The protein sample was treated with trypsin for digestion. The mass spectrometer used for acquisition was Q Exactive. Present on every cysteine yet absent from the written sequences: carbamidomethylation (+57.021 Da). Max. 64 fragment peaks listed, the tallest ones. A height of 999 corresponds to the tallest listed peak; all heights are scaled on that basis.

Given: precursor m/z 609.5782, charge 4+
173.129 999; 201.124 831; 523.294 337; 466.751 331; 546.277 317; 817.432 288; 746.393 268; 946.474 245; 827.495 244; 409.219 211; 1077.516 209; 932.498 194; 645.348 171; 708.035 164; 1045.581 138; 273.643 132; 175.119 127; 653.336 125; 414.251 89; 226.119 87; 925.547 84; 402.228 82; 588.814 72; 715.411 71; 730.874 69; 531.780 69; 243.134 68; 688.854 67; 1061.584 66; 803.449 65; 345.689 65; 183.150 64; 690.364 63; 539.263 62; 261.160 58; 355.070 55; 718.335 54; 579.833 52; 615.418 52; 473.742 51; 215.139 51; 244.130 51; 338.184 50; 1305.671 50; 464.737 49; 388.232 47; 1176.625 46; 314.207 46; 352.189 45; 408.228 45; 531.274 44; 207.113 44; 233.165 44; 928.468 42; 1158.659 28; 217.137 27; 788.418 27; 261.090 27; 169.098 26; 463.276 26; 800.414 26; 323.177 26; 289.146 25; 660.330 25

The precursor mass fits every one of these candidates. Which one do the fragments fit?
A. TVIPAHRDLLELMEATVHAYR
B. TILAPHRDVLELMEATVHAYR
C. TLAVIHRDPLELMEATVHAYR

A, peptide TVIPAHRDLLELMEATVHAYR. Counting the matched b and y ions gives 18 for A, 15 for B and 15 for C.

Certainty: 0.99
Peaks accounted for: 175.119 (y1) | 338.184 (y2) | 409.219 (y3) | 546.277 (y4) | 273.643 (y4²⁺) | 645.348 (y5) | 323.177 (y5²⁺) | 746.393 (y6) | 817.432 (y7) | 946.474 (y8) | 473.742 (y8²⁺) | 1077.516 (y9) | 539.263 (y9²⁺) | 660.330 (y11²⁺) | 708.035 (y18³⁺) | 531.274 (y18⁴⁺) | 201.124 (b2) | 314.207 (b3) | 388.232 (b7²⁺) | 928.468 (y8-H2O) | 464.737 (y8-H2O²⁺) | 173.129 (a2) | 169.098 (int(PA)) | 215.139 (int(LE-CO)) | 243.134 (int(LE)) | 261.090 (int(ME)) | 690.364 (int(PAHRDL))